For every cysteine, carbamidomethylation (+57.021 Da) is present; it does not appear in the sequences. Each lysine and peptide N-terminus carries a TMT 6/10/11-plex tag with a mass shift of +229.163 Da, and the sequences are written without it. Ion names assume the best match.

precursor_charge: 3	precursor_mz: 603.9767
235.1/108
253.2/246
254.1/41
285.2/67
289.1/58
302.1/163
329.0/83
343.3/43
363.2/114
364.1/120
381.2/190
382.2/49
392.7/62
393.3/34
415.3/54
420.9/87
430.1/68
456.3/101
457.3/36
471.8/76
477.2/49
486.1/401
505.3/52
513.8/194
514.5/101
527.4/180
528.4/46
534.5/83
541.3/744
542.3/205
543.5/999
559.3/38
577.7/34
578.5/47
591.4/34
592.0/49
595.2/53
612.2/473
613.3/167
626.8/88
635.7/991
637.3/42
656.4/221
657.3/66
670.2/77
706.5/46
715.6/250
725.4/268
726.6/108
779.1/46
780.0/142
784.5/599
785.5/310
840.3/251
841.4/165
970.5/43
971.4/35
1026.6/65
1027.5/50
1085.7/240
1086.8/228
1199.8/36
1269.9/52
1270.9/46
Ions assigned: y2 +PH at 253.2; y3 +Q at 381.2; y4 +C at 541.3; y5 +A at 612.2; y6 +L at 725.4; y7 +D at 840.3; y7^2 at 420.9; y8 +W at 1026.6; y8^2 at 513.8; y9^2 +Q at 577.7; b1 +L at 343.3; b2 +L at 456.3; b3 +A at 527.4; b4 +E at 656.4; b4^2 at 329.0; b5 +Q at 784.5; b6 +W at 970.5; b6^2 at 486.1; b7 +D at 1085.7; b7^2 at 543.5; b9^2 +LA at 635.7; b10^2 +C at 715.6; y2-H2O at 235.1; y5-NH3 at 595.2; b7-H2O^2 at 534.5; b10-H2O^2 at 706.5; y6^2 or y3-H2O at 363.2; y3 iso1 at 382.2; b2 iso1 at 457.3; b3 iso1 at 528.4; y4 iso1 at 542.3; y5 iso1 at 613.3; b4 iso1 at 657.3; b5 iso1 at 785.5; y7 iso1 at 841.4; y8 iso1 at 1027.5
Proposed peptides:
  LLAEQWDLACQPH | 99%
Modified residues: only the fixed ones; Calculated mass: 1808.9082 Da; Mass error: +0.0 ppm; Share of listed intensity explained: 80%; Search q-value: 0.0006; Source protein: Uncharacterized protein (PAPYR_10154, A0ABQ8U6N1); Residues: 51-63; Organism: Paratrimastix pyriformis; Neutral mass: 1808.908 Da; Cleavage: one end was not made by the enzyme; Order not fixed by the main ion series: P12-H13

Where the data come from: Origin (species): Paratrimastix pyriformis. Experimental condition: material: cells; tmt channels: differential centrifugation subcellular fractions (LOPIT). Proteins were digested with trypsin. Spectra were acquired by CID fragmentation; the instrument was Orbitrap Fusion. Fragments were measured at unit resolution, so match them within 0.5 m/z.